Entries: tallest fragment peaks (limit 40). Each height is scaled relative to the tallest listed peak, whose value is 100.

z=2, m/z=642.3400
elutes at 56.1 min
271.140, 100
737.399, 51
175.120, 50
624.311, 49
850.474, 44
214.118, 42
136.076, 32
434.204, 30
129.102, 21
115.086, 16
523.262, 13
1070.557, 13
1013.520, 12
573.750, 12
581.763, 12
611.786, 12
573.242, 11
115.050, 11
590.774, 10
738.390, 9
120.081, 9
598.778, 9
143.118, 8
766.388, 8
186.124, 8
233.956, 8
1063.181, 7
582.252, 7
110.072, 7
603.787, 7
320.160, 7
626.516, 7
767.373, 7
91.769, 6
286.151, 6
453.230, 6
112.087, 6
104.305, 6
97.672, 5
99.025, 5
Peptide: [Carbamyl]-AVGYLITGYQR
Match probability: 99%
Modifications: carbamylation on the N-terminus
Formula: C58H90N16O17
Matched intensity: 67%
Bond coverage: 8 of 10
Taxon: Homo sapiens
Measured neutral mass: 1282.665 Da
Peak annotations:
immonium R-NH3	112.087
b(1)	115.050
immonium Y	136.076
y(1)	175.120
a(2)	186.124
b(2)	214.118
b(3)	271.140
y(2)-NH3	286.151
internal VGY	320.160
b(4)	434.204
y(4)	523.262
y(5)	624.311
y(6)	737.399
y(7)	850.474
y(9)	1070.557

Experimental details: The specimen is from Homo sapiens. Sample conditions: material: lung tissue; clinical group: adjacent non-tumor lung; method: label-free LC-MS/MS, Q Exactive, basic reversed-phase fractionation; fraction: bRPLC fraction 08. Digestion was done with trypsin. Fragmented using HCD.